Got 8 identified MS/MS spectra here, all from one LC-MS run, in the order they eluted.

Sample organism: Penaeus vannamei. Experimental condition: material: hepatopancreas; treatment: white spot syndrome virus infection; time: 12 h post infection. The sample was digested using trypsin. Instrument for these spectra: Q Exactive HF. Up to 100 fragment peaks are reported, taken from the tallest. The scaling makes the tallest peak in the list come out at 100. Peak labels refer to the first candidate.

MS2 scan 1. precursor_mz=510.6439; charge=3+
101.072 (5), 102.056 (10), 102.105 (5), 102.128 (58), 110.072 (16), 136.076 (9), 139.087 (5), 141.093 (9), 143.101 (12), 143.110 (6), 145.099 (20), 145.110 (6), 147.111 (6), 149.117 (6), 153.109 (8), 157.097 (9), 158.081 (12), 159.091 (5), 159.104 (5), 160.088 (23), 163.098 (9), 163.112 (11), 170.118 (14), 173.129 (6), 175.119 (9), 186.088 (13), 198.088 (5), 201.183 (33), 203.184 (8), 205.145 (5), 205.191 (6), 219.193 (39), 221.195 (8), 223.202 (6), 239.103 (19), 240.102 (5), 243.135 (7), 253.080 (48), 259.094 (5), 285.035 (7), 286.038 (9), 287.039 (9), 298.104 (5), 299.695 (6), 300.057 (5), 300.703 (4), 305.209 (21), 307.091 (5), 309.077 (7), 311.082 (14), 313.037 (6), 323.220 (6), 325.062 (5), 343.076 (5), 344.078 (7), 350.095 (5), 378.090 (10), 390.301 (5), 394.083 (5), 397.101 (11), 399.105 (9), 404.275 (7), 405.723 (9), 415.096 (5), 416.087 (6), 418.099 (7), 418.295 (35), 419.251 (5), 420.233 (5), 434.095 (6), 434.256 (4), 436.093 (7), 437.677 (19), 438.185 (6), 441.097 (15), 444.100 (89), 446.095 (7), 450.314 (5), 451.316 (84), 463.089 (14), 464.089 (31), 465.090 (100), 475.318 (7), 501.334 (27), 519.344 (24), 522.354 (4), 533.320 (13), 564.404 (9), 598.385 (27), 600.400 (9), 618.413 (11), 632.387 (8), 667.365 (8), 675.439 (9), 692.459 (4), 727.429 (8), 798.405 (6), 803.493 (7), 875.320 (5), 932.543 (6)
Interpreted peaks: 451.316 -> y1 +K[iTRAQ8plex], 598.385 -> y2 +F, 299.695 -> y2++, 727.429 -> y3 +E, 418.295 -> b1 +[iTRAQ8plex]-I, 519.344 -> b2 +T, 618.413 -> b3 +V, 675.439 -> b4 +G, 803.493 -> b5 +Q, 932.543 -> b6 +E, 501.334 -> b2-H2O, 600.400 -> b3-H2O, 390.301 -> a1, 101.072 -> immonium Q, 102.056 -> immonium E
Possible peptides:
* [iTRAQ8plex]-ITVGQEFK[iTRAQ8plex]: very high, 99%
Mods: an iTRAQ 8-plex tag on the N-terminus and an iTRAQ 8-plex tag on K8
Monoisotopic mass: 1528.9075 Da
Bond coverage: 7 of 7

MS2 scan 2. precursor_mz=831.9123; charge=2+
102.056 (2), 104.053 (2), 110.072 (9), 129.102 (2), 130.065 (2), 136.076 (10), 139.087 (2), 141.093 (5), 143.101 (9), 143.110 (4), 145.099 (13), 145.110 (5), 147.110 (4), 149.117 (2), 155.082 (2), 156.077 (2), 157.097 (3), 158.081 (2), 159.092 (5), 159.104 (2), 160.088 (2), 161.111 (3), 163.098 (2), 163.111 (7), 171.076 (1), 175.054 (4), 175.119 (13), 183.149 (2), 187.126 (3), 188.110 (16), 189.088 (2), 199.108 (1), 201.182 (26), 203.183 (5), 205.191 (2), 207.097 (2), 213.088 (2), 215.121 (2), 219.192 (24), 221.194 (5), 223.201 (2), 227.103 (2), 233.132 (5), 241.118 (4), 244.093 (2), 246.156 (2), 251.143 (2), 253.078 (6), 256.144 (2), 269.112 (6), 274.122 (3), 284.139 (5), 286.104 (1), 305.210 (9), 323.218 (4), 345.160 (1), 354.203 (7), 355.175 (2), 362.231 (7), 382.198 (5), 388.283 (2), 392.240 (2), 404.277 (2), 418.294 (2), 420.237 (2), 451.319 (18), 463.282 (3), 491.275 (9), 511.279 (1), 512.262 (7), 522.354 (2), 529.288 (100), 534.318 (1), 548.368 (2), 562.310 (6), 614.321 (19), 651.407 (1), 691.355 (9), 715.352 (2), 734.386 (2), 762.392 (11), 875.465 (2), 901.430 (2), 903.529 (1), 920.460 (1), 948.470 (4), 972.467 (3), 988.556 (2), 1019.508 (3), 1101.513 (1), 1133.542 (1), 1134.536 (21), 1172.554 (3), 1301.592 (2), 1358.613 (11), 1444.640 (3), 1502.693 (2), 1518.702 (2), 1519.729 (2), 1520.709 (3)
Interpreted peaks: 175.119 -> y1 +R, 246.156 -> y2 +A, 529.288 -> y4 +PW, 715.352 -> y6 +AD, 901.430 -> y7 +W, 972.467 -> y8 +A, 1101.513 -> y9 +E, 1172.554 -> y10 +A, 1301.592 -> y11 +E, 362.231 -> b1 +[iTRAQ8plex]-G, 491.275 -> b2 +E, 562.310 -> b3 +A, 691.355 -> b4 +E, 762.392 -> b5 +A, 948.470 -> b6 +W, 1019.508 -> b7 +A, 1134.536 -> b8 +D, 511.279 -> y4-H2O, 512.262 -> y4-NH3, 463.282 -> a2, 534.318 -> a3, 355.175 -> internal PWA, 102.056 -> immonium E, 159.092 -> immonium W, 305.210 -> cleaved tag
Possible peptides:
* [iTRAQ8plex]-GEAEAWADPWAR: very high, 99%
Mods: an iTRAQ 8-plex tag on the N-terminus
Monoisotopic mass: 1661.8105 Da
Bond coverage: 10 of 11

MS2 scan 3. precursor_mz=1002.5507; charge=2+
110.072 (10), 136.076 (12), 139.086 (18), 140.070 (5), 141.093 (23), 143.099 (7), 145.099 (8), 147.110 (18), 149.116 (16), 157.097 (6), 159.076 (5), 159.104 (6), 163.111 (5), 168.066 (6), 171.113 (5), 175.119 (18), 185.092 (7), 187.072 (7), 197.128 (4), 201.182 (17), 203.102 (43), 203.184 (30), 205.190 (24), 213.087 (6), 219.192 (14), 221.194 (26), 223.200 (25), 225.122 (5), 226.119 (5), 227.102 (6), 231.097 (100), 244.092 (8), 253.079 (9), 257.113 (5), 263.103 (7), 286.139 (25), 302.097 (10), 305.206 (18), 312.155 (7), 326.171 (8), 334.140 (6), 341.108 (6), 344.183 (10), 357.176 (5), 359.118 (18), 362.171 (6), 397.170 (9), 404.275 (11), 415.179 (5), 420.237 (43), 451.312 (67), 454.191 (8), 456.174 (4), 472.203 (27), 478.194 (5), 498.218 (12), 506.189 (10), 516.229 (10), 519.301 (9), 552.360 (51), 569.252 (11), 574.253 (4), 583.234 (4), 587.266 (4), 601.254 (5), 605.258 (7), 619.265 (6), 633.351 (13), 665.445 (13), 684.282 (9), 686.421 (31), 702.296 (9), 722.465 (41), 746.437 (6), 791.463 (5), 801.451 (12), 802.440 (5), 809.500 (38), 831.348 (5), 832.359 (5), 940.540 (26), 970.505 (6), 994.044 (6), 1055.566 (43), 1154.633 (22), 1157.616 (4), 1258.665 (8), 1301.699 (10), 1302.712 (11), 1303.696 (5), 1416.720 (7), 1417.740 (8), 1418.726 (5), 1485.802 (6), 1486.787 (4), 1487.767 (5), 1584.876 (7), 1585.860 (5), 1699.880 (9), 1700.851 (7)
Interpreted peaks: 175.119 -> y1 +R, 686.421 -> y6, 801.451 -> y7 +D, 1157.616 -> y10 +QLD, 1258.665 -> y11 +T, 1485.802 -> y13 +NL, 1584.876 -> y14 +V, 420.237 -> b1 +[iTRAQ8plex]-D, 633.351 -> b3 +VN, 746.437 -> b4 +L, 994.044 -> p-NH3++
Possible peptides:
* [iTRAQ8plex]-DVNLTQLDDGVLIER: high, 90%
Mods: an iTRAQ 8-plex tag on the N-terminus
Monoisotopic mass: 2003.0842 Da
Bond coverage: 8 of 14

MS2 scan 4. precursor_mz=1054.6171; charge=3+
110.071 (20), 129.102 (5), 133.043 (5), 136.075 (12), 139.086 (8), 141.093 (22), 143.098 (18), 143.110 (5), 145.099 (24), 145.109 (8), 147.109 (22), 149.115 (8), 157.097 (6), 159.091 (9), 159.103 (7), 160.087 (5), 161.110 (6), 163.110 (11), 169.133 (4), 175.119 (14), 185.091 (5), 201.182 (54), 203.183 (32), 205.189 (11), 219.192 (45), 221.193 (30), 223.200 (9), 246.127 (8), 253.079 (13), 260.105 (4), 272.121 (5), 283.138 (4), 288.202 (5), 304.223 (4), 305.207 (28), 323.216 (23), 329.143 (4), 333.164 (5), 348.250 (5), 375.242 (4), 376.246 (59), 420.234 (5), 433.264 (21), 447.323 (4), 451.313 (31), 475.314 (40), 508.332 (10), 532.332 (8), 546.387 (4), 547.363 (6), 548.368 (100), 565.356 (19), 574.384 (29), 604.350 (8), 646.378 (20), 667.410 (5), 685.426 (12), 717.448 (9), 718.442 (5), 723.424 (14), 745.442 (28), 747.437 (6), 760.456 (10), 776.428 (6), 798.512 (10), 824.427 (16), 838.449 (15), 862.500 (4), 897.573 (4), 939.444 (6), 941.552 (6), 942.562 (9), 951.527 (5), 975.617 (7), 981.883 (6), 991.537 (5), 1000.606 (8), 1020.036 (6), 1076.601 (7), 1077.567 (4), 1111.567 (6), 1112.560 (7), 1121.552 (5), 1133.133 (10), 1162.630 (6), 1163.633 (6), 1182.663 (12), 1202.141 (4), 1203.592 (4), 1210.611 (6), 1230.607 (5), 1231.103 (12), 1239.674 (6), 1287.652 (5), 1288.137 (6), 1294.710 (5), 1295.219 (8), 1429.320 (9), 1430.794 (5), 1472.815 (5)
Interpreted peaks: 451.313 -> y1 +K[iTRAQ8plex], 548.368 -> y2 +P, 685.426 -> y3 +H, 798.512 -> y4 +L, 897.573 -> y5 +V, 1000.606 -> y12++, 1294.710 -> y17++, 376.246 -> b1 +[iTRAQ8plex]-A, 475.314 -> b2 +V, 574.384 -> b3 +V, 760.456 -> b4 +W, 1162.630 -> b8, 862.500 -> b10++ +K[iTRAQ8plex]E, 991.537 -> b12++ +EE, 1020.036 -> b13++ +G, 1076.601 -> b14++ +L, 1133.133 -> b15++ +L, 1182.663 -> b16++ +V, 942.562 -> b6-H2O, 348.250 -> a1, 447.323 -> a2, 546.387 -> a3, 110.071 -> immonium H, 159.091 -> immonium W, 1163.633 -> b8 isotope, 1295.219 -> y17++ isotope
Possible peptides:
* [iTRAQ8plex]-AVVWTVSDK[iTRAQ8plex]EEEGLLVLHPK[iTRAQ8plex]: very high, 99%
Mods: an iTRAQ 8-plex tag on the N-terminus, an iTRAQ 8-plex tag on K9 and an iTRAQ 8-plex tag on K20
Monoisotopic mass: 3160.8264 Da
Bond coverage: 14 of 19

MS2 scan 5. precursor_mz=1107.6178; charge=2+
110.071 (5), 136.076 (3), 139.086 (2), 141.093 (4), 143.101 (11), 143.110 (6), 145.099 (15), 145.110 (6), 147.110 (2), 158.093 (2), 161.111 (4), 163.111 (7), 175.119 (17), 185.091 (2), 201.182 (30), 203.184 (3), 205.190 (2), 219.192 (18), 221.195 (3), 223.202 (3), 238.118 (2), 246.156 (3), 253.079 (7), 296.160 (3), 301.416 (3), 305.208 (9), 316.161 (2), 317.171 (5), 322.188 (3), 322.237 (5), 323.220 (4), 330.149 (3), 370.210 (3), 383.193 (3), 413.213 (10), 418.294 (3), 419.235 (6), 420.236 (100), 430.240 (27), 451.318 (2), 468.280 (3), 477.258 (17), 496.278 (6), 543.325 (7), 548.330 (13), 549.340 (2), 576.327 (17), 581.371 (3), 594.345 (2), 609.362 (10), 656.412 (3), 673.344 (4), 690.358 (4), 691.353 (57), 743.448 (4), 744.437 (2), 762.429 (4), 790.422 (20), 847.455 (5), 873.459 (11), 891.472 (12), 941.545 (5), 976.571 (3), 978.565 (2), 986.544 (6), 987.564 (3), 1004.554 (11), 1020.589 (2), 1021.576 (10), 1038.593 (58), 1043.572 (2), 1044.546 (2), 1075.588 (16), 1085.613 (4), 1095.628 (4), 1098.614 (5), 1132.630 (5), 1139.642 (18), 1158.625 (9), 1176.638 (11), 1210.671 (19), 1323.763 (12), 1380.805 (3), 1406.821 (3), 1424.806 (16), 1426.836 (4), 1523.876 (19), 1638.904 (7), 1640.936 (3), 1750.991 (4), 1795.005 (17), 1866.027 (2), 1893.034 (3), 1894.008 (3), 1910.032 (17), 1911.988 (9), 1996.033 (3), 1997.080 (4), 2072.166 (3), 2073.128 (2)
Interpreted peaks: 175.119 -> y1 +R, 246.156 -> y2 +A, 430.240 -> y4 +PS, 543.325 -> y5 +L, 656.412 -> y6 +L, 743.448 -> y7 +S, 941.545 -> y9 +PT, 1038.593 -> y10 +P, 1139.642 -> y11 +T, 1210.671 -> y12 +A, 1323.763 -> y13 +L, 1424.806 -> y14 +T, 1523.876 -> y15 +V, 762.429 -> y15++, 1638.904 -> y16 +D, 1795.005 -> y18 +GV, 420.236 -> b1 +[iTRAQ8plex]-D, 477.258 -> b2 +G, 576.327 -> b3 +V, 691.353 -> b4 +D, 790.422 -> b5 +V, 891.472 -> b6 +T, 1004.554 -> b7 +L, 1075.588 -> b8 +A, 1176.638 -> b9 +T, 158.093 -> y1-NH3, 316.161 -> y3-NH3, 413.213 -> y4-NH3, 1020.589 -> y10-H2O, 1021.576 -> y10-NH3, 673.344 -> b4-H2O, 873.459 -> b6-H2O, 986.544 -> b7-H2O, 1158.625 -> b9-H2O, 548.330 -> a3, 1098.614 -> p-H2O++, 185.091 -> internal PS, 296.160 -> internal TPP, 383.193 -> internal PPTS, 496.278 -> internal PPTSL, 609.362 -> internal PPTSLL
Possible peptides:
* [iTRAQ8plex]-DGVDVTLATPPTSLLPSAR: very high, 99%
Mods: an iTRAQ 8-plex tag on the N-terminus
Monoisotopic mass: 2213.2210 Da
Bond coverage: 16 of 18

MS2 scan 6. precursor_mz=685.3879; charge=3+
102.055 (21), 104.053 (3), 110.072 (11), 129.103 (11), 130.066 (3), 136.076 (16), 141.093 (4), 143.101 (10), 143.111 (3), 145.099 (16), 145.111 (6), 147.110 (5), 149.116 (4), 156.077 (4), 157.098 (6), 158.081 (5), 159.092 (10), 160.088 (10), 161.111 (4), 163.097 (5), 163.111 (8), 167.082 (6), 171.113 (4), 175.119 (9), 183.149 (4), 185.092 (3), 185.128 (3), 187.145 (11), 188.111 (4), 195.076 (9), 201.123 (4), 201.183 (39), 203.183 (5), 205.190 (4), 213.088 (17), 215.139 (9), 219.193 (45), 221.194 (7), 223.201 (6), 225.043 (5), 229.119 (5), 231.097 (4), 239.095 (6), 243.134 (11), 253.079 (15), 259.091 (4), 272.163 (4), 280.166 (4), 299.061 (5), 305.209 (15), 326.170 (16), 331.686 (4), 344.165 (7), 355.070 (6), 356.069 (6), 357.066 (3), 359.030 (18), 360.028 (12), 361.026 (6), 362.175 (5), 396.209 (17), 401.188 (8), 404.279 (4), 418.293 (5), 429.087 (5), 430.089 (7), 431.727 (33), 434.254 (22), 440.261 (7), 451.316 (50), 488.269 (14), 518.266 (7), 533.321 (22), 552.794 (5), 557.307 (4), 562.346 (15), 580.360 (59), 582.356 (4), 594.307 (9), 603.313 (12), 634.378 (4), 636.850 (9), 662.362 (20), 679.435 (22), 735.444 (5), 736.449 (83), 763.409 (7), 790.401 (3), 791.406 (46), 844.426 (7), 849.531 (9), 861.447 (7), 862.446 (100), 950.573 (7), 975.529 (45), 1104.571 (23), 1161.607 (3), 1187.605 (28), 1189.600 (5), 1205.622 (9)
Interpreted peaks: 451.316 -> y1 +K[iTRAQ8plex], 580.360 -> y2 +E, 679.435 -> y3 +V, 736.449 -> y4 +G, 849.531 -> y5 +L, 950.573 -> y6 +T, 434.254 -> b1 +[iTRAQ8plex]-E, 533.321 -> b2 +V, 662.362 -> b3 +E, 791.406 -> b4 +E, 862.446 -> b5 +A, 975.529 -> b6 +L, 1104.571 -> b7 +E, 1205.622 -> b8 +T, 562.346 -> y2-H2O, 844.426 -> b5-H2O, 1187.605 -> b8-H2O, 634.378 -> a3, 763.409 -> a4, 129.103 -> internal GV-CO, 157.098 -> internal GV, 171.113 -> internal LG, 185.128 -> internal AL, 187.145 -> internal TL-CO, 201.123 -> internal VE-CO, 213.088 -> internal ET-H2O, 215.139 -> internal TL, 229.119 -> internal VE, 231.097 -> internal ET, 243.134 -> internal LE, 259.091 -> internal EE, 102.055 -> immonium E
Possible peptides:
* [iTRAQ8plex]-EVEEALETLGVEK[iTRAQ8plex]: very high, 99%
Mods: an iTRAQ 8-plex tag on the N-terminus and an iTRAQ 8-plex tag on K13
Monoisotopic mass: 2053.1404 Da
Bond coverage: 12 of 12

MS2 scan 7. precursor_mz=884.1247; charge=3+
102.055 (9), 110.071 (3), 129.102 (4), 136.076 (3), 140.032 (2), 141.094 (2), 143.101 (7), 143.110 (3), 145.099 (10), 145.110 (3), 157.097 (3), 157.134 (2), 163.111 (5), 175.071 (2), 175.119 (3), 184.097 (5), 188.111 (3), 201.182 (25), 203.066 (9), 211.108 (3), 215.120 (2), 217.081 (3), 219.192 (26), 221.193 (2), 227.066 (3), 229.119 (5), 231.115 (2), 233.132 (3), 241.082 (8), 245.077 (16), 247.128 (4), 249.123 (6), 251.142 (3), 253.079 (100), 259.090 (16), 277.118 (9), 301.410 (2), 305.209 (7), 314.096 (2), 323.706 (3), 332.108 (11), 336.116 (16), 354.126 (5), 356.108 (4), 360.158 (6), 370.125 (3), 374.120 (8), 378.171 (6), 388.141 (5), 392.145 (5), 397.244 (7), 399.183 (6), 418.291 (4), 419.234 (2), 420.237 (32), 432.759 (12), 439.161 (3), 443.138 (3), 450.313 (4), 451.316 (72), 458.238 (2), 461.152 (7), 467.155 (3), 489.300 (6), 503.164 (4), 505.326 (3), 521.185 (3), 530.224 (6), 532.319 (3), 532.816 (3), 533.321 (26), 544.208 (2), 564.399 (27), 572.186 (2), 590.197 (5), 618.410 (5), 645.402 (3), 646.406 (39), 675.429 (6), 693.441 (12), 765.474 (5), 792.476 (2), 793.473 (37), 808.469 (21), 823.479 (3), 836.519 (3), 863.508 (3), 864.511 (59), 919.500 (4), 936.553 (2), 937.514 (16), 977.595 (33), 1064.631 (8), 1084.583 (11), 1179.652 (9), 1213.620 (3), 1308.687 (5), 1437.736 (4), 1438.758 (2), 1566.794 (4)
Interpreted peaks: 451.316 -> y1 +K[iTRAQ8plex], 564.399 -> y2 +I, 693.441 -> y3 +E, 808.469 -> y4 +D, 937.514 -> y5 +E, 1084.583 -> y6 +F, 1213.620 -> y7 +E, 420.237 -> b1 +[iTRAQ8plex]-D, 533.321 -> b2 +I, 646.406 -> b3 +L, 793.473 -> b4 +F, 864.511 -> b5 +A, 977.595 -> b6 +I, 1064.631 -> b7 +S, 1179.652 -> b8 +D, 1308.687 -> b9 +E, 1437.736 -> b10 +E, 1566.794 -> b11 +E, 675.429 -> y3-H2O, 919.500 -> y5-H2O, 505.326 -> a2, 618.410 -> a3, 765.474 -> a4, 836.519 -> a5, 175.071 -> internal SD-CO, 203.066 -> internal SD, 217.081 -> internal DE-CO, 227.066 -> internal DE-H2O, 241.082 -> internal EE-H2O, 245.077 -> internal DE, 249.123 -> internal EF-CO, 259.090 -> internal EE, 277.118 -> internal EF, 314.096 -> internal SDE-H2O, 332.108 -> internal SDE, 356.108 -> internal DEE-H2O, 374.120 -> internal DEE, 392.145 -> internal FED, 461.152 -> internal SDEE, 521.185 -> internal EFED, 102.055 -> immonium E
Possible peptides:
* [iTRAQ8plex]-DILFAISDEEEFEDEIK[iTRAQ8plex]: very high, 99%
Mods: an iTRAQ 8-plex tag on the N-terminus and an iTRAQ 8-plex tag on K17
Monoisotopic mass: 2649.3523 Da
Bond coverage: 16 of 16

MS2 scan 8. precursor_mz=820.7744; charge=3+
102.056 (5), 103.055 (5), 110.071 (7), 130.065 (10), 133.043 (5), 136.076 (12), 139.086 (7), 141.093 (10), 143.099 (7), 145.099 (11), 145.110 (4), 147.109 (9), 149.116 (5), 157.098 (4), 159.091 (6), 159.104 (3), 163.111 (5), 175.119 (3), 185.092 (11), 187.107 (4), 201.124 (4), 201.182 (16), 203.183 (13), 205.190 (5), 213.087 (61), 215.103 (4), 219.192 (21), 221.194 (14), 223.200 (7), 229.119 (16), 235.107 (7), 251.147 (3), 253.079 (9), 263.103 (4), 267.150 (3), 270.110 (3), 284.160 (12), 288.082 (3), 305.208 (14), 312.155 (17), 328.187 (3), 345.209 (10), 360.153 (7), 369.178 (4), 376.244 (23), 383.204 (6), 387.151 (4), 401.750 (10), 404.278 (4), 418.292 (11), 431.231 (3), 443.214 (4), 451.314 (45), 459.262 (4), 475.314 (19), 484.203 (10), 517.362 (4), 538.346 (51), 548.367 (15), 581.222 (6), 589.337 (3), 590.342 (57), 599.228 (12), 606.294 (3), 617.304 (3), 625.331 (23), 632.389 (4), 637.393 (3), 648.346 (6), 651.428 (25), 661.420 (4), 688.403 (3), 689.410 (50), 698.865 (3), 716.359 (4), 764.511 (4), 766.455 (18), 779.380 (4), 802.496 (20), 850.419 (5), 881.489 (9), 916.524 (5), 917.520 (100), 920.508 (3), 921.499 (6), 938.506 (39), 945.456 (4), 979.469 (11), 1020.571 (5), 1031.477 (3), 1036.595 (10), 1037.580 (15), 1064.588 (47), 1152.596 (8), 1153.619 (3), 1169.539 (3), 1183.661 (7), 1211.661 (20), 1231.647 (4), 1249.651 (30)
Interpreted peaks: 451.314 -> y1 +K[iTRAQ8plex], 538.346 -> y2 +S, 651.428 -> y3 +L, 766.455 -> y4 +D, 881.489 -> y5 +D, 938.506 -> y6 +G, 1037.580 -> y7 +V, 1152.596 -> y8 +D, 1249.651 -> y9 +P, 625.331 -> y9++, 698.865 -> y10++ +F, 376.244 -> b1 +[iTRAQ8plex]-A, 475.314 -> b2 +V, 590.342 -> b3 +D, 689.410 -> b4 +V, 802.496 -> b5 +I, 917.520 -> b6 +D, 1064.588 -> b7 +F, 1211.661 -> b8 +F, 920.508 -> y6-H2O, 1231.647 -> y9-H2O, 661.420 -> a4, 1036.595 -> a7, 1183.661 -> a8, 157.098 -> internal VG, 185.092 -> internal PD-CO, 187.107 -> internal VD-CO, 201.124 -> internal LS, 213.087 -> internal PD, 215.103 -> internal VD, 229.119 -> internal ID, 235.107 -> internal DF-CO, 263.103 -> internal DF, 288.082 -> internal GDD, 312.155 -> internal PDV, 328.187 -> internal DVI, 360.153 -> internal FPD, 369.178 -> internal PDVG, 387.151 -> internal DVGD, 443.214 -> internal DVID, 484.203 -> internal PDVGD, 599.228 -> internal PDVGDD
Possible peptides:
* [iTRAQ8plex]-AVDVIDFFPDVGDDLSK[iTRAQ8plex]: very high, 99%
Mods: an iTRAQ 8-plex tag on the N-terminus and an iTRAQ 8-plex tag on K17
Monoisotopic mass: 2459.3045 Da
Bond coverage: 16 of 16